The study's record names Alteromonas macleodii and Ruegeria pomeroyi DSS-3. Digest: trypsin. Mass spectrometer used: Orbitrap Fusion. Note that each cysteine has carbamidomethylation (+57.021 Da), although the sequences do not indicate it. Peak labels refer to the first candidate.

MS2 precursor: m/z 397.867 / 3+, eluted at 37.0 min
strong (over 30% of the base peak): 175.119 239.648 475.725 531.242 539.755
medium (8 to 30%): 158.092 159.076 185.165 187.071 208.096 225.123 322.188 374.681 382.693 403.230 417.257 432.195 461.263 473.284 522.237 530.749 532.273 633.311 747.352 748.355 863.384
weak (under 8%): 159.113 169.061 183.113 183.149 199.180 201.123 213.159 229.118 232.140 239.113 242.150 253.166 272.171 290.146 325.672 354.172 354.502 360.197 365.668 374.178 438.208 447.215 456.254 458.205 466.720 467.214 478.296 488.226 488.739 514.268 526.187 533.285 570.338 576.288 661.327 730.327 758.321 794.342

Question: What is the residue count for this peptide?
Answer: Its length is 10 residues.

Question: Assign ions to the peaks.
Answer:
y1 +R 175.119
y2 +F 322.188
y3 2+ +R 239.648
y5 2+ +GD 325.672
y6 2+ +N 382.693
y7 2+ +E 447.215
y8 2+ +G 475.725
y9 2+ +Q 539.755
b2 +LQ 242.150
y1-NH3 158.092
y3-NH3 461.263
y4-NH3 576.288
y5-NH3 633.311
y6-NH3 747.352
y6-NH3 2+ 374.178
y7-H2O 2+ 438.208
y8-H2O 2+ 466.720
y8-NH3 2+ 467.214
y9-H2O 2+ 530.749
y9-NH3 2+ 531.242
b2-NH3 225.123
GE-CO internal 159.076
GE-H2O internal 169.061
GE internal 187.071

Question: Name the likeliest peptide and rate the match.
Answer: LQGENGDRFR
Estimated confidence: 0.99
Other candidates: none

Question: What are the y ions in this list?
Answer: y1, y2, y3, y5, y6, y7, y8 and y9.

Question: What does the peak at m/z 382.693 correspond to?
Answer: Ion: y6 2+. m/z: 382.693. Corresponds to the last 6 residues (NGDRFR), charge 2+.